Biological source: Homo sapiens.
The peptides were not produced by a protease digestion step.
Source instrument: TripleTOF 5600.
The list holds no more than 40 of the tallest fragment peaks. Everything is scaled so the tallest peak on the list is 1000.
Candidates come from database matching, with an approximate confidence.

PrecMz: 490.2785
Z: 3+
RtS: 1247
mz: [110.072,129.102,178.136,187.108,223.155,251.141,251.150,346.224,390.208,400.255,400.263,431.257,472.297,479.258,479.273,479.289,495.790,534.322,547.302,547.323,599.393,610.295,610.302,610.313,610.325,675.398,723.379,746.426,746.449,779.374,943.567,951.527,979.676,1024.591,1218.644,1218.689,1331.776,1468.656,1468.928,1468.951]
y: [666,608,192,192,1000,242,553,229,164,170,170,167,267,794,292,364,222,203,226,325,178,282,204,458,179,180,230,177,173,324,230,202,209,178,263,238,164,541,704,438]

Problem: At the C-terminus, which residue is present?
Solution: E, that is, glutamate.

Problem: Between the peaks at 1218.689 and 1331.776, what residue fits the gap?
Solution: Difference 113.087, in line with leucine or isoleucine (L/I) (residue mass 113.084).

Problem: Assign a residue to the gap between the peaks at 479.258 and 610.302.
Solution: The gap comes to 131.044. The residue that fits is methionine (M), residue mass 131.040.

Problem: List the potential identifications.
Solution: HIIDMLAKASKIE
Est. probability: 99%

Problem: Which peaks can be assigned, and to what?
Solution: 223.16 = a2, 479.26 = b4, 110.07 = imm. H, 251.15 = b2, 1218.69 = y11, 723.38 = b6, 346.22 = b3-H2O, 547.30 = y5, 495.79 = y9^2, 610.30 = b5, 675.40 = y6, 746.45 = y7, 400.26 = int. ASKI, 1331.78 = y12

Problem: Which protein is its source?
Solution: CMP-N-acetylneuraminate-beta-galactosamide-alpha-2,3-sialyltransferase 2 (ST3GAL2, Q16842), residues 333 to 345.

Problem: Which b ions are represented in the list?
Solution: b2, b4, b5 and b6.

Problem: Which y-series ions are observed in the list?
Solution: y5, y6, y7, y9, y11 and y12.